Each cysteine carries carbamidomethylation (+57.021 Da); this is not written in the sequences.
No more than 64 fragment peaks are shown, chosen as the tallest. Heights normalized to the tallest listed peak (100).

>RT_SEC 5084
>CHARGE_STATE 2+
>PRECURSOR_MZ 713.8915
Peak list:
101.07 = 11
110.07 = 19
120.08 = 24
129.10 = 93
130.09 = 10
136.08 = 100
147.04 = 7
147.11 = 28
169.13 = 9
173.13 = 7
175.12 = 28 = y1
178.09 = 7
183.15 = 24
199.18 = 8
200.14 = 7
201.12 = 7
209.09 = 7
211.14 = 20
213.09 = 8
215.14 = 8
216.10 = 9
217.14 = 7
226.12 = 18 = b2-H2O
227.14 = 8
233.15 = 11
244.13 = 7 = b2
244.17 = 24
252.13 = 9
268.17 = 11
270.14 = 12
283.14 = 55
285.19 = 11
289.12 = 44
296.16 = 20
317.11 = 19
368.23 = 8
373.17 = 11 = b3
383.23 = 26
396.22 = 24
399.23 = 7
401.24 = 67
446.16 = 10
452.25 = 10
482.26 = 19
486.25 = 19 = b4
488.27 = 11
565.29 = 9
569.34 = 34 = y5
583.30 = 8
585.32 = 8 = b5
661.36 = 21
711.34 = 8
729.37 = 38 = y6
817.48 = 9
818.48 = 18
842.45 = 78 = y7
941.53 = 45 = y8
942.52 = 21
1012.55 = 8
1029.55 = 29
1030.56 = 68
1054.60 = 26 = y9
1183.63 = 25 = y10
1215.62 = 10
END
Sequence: DKELVICPPVTR
Estimated confidence: firm, 98%
Modified residues: only the fixed ones | Molecular formula: C62H107N17O19S | Theoretical neutral mass: 1425.7650 Da | Error: +2.4 ppm | Explained intensity: 25% | Cleavages seen: 7 of 11 | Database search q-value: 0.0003 | Species: Mus musculus | Neutral mass: 1425.768 Da | Residues whose order the peaks leave open: D1-K2, P8-T11

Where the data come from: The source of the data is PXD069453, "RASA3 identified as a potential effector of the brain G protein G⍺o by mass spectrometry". This sample is of Mus musculus origin. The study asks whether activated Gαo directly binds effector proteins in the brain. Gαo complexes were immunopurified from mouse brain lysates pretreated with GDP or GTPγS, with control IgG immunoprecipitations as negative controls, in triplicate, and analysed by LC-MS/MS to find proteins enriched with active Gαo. Digested with trypsin. Fragmentation by HCD; spectra measured on Q Exactive Plus.